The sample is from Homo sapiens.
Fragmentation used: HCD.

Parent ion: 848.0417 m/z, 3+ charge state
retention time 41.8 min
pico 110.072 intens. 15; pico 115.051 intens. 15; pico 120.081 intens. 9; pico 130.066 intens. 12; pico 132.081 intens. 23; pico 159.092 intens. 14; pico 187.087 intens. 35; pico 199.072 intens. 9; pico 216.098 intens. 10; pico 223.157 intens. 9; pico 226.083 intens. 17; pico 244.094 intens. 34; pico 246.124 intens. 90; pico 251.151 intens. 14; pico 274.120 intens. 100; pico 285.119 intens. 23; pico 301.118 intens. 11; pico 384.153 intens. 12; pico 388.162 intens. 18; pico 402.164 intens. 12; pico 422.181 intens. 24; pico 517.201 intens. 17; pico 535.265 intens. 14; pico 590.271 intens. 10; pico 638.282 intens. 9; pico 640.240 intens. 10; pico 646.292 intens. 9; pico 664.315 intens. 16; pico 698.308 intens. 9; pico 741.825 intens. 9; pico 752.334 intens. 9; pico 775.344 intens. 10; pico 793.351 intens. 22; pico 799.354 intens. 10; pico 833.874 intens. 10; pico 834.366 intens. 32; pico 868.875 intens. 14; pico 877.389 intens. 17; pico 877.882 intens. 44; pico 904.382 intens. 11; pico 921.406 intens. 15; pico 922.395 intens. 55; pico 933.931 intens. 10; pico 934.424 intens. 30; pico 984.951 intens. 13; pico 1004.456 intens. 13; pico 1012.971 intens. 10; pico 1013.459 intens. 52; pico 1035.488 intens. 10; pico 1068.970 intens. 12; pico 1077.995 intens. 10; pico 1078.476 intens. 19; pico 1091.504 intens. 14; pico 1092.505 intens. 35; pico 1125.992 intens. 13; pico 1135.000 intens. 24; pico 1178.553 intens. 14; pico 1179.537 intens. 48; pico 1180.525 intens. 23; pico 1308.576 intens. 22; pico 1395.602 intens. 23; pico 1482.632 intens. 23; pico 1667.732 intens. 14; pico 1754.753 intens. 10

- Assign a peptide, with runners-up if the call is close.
  SWNEGTLSGQSSESGIEEELHHE
P(correct): 99%

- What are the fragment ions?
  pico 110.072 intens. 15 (imm H); pico 115.051 intens. 15 (?); pico 120.081 intens. 9 (?); pico 130.066 intens. 12 (?); pico 132.081 intens. 23 (?); pico 159.092 intens. 14 (imm W); pico 187.087 intens. 35 (?); pico 199.072 intens. 9 (?); pico 216.098 intens. 10 (QS internal); pico 223.157 intens. 9 (LH-CO internal); pico 226.083 intens. 17 (NE-H2O internal); pico 244.094 intens. 34 (NE internal); pico 246.124 intens. 90 (a2); pico 251.151 intens. 14 (LH internal); pico 274.120 intens. 100 (b2); pico 285.119 intens. 23 (y2); pico 301.118 intens. 11 (NEG internal); pico 384.153 intens. 12 (?); pico 388.162 intens. 18 (b3); pico 402.164 intens. 12 (NEGT internal); pico 422.181 intens. 24 (y3); pico 517.201 intens. 17 (b4); pico 535.265 intens. 14 (y4); pico 590.271 intens. 10 (y10++); pico 638.282 intens. 9 (?); pico 640.240 intens. 10 (?); pico 646.292 intens. 9 (y5-H2O); pico 664.315 intens. 16 (y5); pico 698.308 intens. 9 (y12++); pico 741.825 intens. 9 (y13++); pico 752.334 intens. 9 (?); pico 775.344 intens. 10 (y6-H2O); pico 793.351 intens. 22 (y6); pico 799.354 intens. 10 (?); pico 833.874 intens. 10 (?); pico 834.366 intens. 32 (y15++); pico 868.875 intens. 14 (y16-H2O++); pico 877.389 intens. 17 (?); pico 877.882 intens. 44 (y16++); pico 904.382 intens. 11 (y7-H2O); pico 921.406 intens. 15 (?); pico 922.395 intens. 55 (y7); pico 933.931 intens. 10 (?); pico 934.424 intens. 30 (y17++); pico 984.951 intens. 13 (y18++); pico 1004.456 intens. 13 (y19-H2O++); pico 1012.971 intens. 10 (?); pico 1013.459 intens. 52 (y19++); pico 1035.488 intens. 10 (y8); pico 1068.970 intens. 12 (y20-H2O++); pico 1077.995 intens. 10 (?); pico 1078.476 intens. 19 (?); pico 1091.504 intens. 14 (?); pico 1092.505 intens. 35 (y9); pico 1125.992 intens. 13 (y21-H2O++); pico 1135.000 intens. 24 (y21++); pico 1178.553 intens. 14 (?); pico 1179.537 intens. 48 (y10); pico 1180.525 intens. 23 (?); pico 1308.576 intens. 22 (y11); pico 1395.602 intens. 23 (y12); pico 1482.632 intens. 23 (y13); pico 1667.732 intens. 14 (y15); pico 1754.753 intens. 10 (y16)

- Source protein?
  Raftlin-2 (RFTN2, Q52LD8), residues 196 to 218.

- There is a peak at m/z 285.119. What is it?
  m/z 285.119: y2, the last 2 residues (HE), charge 1+.